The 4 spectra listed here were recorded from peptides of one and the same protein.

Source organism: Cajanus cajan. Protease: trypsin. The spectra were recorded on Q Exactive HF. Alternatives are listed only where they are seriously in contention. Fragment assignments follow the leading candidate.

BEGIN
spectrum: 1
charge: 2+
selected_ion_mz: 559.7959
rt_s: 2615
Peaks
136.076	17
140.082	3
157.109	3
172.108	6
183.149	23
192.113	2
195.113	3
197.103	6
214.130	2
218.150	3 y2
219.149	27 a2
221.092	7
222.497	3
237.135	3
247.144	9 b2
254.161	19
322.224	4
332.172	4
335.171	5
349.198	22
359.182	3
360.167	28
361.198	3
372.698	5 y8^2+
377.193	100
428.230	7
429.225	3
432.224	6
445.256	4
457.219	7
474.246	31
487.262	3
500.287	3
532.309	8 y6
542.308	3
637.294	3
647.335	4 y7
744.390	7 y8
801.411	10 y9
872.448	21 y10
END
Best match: FVAGPDGGSIAK
ID confidence: 0.99

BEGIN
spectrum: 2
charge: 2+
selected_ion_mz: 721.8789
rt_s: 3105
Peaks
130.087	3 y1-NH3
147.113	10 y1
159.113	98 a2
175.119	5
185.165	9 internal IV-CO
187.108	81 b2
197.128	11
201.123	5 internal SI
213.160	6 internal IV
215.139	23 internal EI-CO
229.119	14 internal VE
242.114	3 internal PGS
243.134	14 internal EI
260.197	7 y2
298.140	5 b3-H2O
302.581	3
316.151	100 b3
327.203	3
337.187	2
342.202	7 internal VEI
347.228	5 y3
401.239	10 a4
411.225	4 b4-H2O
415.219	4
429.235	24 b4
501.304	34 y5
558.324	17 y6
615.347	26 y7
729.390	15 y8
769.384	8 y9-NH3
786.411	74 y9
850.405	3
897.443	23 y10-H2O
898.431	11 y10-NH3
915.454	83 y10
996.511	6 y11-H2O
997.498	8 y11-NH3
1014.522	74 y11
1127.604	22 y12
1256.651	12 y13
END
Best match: SVEIVEGNGGPGSIK
ID confidence: 0.99

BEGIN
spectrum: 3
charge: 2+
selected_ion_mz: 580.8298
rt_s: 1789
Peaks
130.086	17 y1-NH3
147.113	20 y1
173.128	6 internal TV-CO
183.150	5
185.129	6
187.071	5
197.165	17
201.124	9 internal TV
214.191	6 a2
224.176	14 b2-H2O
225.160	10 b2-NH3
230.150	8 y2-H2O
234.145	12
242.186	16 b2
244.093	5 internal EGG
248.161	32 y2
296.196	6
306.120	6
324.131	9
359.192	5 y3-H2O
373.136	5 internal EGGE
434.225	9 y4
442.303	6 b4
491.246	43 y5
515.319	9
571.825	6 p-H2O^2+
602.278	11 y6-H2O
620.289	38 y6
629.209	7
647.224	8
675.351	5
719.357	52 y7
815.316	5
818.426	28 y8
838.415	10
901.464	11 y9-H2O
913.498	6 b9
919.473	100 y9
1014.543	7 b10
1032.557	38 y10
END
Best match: KLTVVEGGETK
ID confidence: 0.99
Likely interfering peptide: EGHYC(+57.02)PALSK, 2+, precursor 581.27. Ions: b2 187.071, y2 234.145, b3 324.131, y5 515.319, b5 647.224, y6 675.351, b7 815.316, y7 838.415

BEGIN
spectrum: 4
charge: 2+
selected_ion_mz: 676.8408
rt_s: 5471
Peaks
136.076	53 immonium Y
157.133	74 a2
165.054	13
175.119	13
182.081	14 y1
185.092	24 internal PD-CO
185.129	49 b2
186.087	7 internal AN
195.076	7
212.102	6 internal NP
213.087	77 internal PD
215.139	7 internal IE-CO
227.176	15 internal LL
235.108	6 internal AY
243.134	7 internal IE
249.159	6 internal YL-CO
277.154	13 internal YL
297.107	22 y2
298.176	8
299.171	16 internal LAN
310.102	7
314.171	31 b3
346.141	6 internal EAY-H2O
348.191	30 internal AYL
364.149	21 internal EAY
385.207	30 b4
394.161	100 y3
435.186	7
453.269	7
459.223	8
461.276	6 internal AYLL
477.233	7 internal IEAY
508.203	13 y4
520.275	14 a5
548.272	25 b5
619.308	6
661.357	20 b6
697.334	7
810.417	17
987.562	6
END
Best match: AIEAYLLANPDY
ID confidence: 0.99

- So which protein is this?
  Bet v I/Major latex protein domain-containing protein (KK1_049566, A0A151UE47).

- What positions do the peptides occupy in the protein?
  SVEIVEGNGGPGSIK (40-54), KLTVVEGGETK (55-65), FVAGPDGGSIAK (104-115), AIEAYLLANPDY (146-157).

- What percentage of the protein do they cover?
  That is 50 of 157 residues, so 32%.